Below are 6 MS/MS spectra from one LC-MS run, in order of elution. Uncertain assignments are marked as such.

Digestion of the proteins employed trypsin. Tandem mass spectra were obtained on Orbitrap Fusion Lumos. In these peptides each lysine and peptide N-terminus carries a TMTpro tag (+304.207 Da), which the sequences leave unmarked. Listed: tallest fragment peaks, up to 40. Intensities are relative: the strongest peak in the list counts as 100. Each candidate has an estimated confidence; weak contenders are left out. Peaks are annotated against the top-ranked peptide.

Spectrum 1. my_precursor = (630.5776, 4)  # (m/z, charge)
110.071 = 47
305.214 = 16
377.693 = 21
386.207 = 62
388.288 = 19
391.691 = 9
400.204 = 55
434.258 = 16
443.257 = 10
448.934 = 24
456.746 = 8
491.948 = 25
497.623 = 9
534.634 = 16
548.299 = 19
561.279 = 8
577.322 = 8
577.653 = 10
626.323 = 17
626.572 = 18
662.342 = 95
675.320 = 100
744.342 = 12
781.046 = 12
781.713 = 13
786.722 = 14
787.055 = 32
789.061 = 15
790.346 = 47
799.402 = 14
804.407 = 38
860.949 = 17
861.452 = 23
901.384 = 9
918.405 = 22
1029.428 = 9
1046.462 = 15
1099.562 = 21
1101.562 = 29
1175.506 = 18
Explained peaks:
m/z 110.071: H immonium
m/z 305.214: cleaved tag
m/z 391.691: b4-NH3^2
m/z 400.204: b4^2
m/z 434.258: b1
m/z 448.934: b6^3
m/z 456.746: b5^2
m/z 491.948: b7^3
m/z 534.634: b8^3
m/z 548.299: b2
m/z 577.322: b9^3
m/z 577.653: b9^3 isotope
m/z 626.323: precursor-NH3^4
m/z 626.572: precursor-NH3^4 isotope
m/z 662.342: b3
m/z 675.320: y5
m/z 790.346: y6
m/z 799.402: b4
m/z 804.407: y10^2
m/z 860.949: y11^2
m/z 861.452: y11^2 isotope
m/z 901.384: y7-NH3
m/z 918.405: y7
m/z 1029.428: y8-NH3
m/z 1046.462: y8
m/z 1099.562: b13-H2O^2
m/z 1175.506: y9
Best candidate: ENNHLKEQQN(deam)GWQER (prob. 0.99)

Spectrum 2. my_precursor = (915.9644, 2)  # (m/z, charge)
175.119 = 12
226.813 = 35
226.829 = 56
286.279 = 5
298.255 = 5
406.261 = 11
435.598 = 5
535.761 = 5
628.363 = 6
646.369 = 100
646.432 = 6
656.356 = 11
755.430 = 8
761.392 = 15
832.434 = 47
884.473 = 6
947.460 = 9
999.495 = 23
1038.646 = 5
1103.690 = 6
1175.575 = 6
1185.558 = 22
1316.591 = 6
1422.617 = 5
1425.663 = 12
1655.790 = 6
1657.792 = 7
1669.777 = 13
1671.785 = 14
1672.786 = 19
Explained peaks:
m/z 175.119: y1
m/z 406.261: b1
m/z 628.363: a3
m/z 646.369: y5
m/z 656.356: b3
m/z 755.430: b4
m/z 761.392: y6
m/z 832.434: y7
m/z 884.473: b5
m/z 947.460: y8
m/z 999.495: b6
m/z 1175.575: y10
m/z 1185.558: b8
m/z 1316.591: b9
m/z 1425.663: y12
Best candidate: TSYVEDAN(deam)MLQVR (prob. 0.99)

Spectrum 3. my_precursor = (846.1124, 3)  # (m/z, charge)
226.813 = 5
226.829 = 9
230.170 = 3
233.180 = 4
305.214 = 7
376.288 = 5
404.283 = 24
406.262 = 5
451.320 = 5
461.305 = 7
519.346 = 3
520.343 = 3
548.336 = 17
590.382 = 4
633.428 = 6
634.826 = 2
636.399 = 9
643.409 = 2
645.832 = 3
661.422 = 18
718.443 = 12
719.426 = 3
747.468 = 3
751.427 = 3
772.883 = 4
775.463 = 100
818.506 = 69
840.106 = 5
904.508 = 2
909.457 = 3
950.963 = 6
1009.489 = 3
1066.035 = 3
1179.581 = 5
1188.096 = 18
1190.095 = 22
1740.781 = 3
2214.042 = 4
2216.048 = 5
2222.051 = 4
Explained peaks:
m/z 305.214: cleaved tag
m/z 406.262: b1
m/z 451.320: y1
m/z 519.346: b2
m/z 590.382: b3
m/z 636.399: y3
m/z 719.426: b4
m/z 751.427: y4
m/z 840.106: precursor-H2O^3
m/z 904.508: b6
m/z 909.457: y13^2
m/z 1009.489: y15^2
m/z 1066.035: y16^2
Best candidate: TLAEGQNVEFEIQDGQK with a sodium ion in place of a proton (+21.982 Da) (unlocalised) (prob. 0.40)

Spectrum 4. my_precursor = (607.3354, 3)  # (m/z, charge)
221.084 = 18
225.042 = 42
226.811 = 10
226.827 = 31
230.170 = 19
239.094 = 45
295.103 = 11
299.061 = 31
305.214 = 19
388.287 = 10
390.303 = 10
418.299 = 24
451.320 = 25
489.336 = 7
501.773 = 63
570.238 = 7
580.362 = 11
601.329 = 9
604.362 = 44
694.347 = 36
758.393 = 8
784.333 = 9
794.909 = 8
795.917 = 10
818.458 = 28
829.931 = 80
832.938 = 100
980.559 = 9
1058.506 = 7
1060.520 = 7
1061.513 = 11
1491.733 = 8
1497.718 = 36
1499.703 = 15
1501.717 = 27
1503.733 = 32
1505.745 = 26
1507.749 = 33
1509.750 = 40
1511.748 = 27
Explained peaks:
m/z 305.214: cleaved tag
m/z 390.303: a1
m/z 418.299: b1
m/z 451.320: y1
m/z 489.336: b2
m/z 501.773: y6^2
m/z 580.362: y2
m/z 601.329: precursor-H2O^3
m/z 604.362: b3
m/z 818.458: b5
Best candidate: LADVDSAIEEK plus a sodium ion in place of a proton (+21.982 Da), site not determined (prob. 0.90)

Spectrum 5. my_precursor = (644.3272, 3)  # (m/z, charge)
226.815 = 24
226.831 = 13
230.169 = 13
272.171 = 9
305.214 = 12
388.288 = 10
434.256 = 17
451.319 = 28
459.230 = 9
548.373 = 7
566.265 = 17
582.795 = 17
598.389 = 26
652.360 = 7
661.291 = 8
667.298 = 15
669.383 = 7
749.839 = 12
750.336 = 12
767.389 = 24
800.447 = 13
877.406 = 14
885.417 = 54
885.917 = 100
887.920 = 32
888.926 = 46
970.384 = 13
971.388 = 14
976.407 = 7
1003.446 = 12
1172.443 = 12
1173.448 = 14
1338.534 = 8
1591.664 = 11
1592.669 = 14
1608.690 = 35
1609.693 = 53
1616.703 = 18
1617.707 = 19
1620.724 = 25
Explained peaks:
m/z 305.214: cleaved tag
m/z 434.256: b1
m/z 451.319: y1
m/z 582.795: y7^2
m/z 598.389: y2
m/z 652.360: b3
m/z 767.389: b4
m/z 800.447: y4
Best candidate: EFADNLDSDFK + a sodium ion in place of a proton (+21.982 Da) (site open) (prob. 0.90)

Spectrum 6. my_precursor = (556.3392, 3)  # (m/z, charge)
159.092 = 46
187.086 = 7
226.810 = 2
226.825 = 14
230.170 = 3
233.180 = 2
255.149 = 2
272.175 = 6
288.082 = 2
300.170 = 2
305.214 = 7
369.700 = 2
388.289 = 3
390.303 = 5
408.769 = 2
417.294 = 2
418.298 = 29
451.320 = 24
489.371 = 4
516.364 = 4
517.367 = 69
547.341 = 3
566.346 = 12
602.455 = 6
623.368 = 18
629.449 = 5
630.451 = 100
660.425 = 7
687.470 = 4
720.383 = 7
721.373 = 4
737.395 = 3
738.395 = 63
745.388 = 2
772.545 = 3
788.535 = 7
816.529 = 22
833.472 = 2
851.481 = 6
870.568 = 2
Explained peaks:
m/z 159.092: W immonium
m/z 272.175: internal IW-CO
m/z 288.082: internal N(deam)GD
m/z 300.170: internal IW
m/z 305.214: cleaved tag
m/z 369.700: y4^2
m/z 390.303: a1
m/z 418.298: b1
m/z 451.320: y1
m/z 489.371: a2
m/z 517.367: b2
m/z 566.346: y2
m/z 602.455: a3
m/z 623.368: y3
m/z 630.451: b3
m/z 720.383: y4-H2O
m/z 721.373: y4-NH3
m/z 738.395: y4
m/z 788.535: a4
m/z 816.529: b4
m/z 833.472: y5-H2O
m/z 851.481: y5
Best candidate: LVIWIN(deam)GDK (prob. 0.90)